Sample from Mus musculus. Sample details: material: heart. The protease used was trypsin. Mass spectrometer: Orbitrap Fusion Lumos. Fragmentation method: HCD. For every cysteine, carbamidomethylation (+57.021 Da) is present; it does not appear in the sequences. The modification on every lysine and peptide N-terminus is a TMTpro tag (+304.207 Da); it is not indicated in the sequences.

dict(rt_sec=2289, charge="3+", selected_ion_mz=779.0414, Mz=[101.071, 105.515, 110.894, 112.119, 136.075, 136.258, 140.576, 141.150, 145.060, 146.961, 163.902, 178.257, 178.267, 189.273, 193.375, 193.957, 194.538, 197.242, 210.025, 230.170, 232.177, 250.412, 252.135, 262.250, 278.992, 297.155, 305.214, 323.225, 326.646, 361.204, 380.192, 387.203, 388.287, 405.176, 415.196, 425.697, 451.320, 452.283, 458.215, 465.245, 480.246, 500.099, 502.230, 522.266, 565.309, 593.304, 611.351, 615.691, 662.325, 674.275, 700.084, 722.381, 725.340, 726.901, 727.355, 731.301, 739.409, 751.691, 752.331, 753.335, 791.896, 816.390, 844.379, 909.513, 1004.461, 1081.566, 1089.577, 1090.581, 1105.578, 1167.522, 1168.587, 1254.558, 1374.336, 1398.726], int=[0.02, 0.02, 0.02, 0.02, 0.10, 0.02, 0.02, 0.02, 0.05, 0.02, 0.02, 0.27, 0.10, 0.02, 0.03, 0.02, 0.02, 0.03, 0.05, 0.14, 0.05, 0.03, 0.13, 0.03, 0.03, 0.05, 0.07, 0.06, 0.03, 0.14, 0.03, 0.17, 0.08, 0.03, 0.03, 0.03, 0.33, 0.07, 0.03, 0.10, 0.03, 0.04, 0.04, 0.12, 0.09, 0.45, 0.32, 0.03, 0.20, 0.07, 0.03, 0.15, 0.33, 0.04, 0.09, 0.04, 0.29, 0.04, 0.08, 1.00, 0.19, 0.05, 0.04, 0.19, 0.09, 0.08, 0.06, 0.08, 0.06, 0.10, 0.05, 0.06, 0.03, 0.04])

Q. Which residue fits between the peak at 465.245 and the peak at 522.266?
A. The distance between the peaks is 57.021, which fits the residue mass of glycine (G), 57.021.

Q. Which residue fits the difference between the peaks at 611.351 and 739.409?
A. A gap of 128.058 fits glutamine (Q), residue mass 128.059.

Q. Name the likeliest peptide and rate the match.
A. {"CGACPPGYSGN[Deamidated]GIQCK": "98%"}

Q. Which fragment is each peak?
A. 753.335 b4, 593.304 b3, 451.320 y1, 725.340 a4, 611.351 y2, 739.409 y3, 909.513 y5, 791.896 y12++, 722.381 y3-NH3, 252.135 PPG internal, 522.266 b2, 465.245 b1, 136.075 Imm-Y, 1167.522 b8, 1004.461 b7, 565.309 a3, 1081.566 y7, 305.214 whole tag, 1254.558 b9, 1168.587 y8, 145.060 SG internal, 502.230 PPGYS internal, 405.176 PGYS internal, 415.196 PPGY internal, 101.071 Imm-Q

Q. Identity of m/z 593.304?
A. m/z 593.304, ion b3, the first 3 residues (CGA), charge 1+.

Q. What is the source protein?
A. Thrombospondin-1 (Thbs1, P35441), residues 572 to 587.

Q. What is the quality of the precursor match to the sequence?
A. The expected m/z is 779.0423, making the error -1.2 ppm.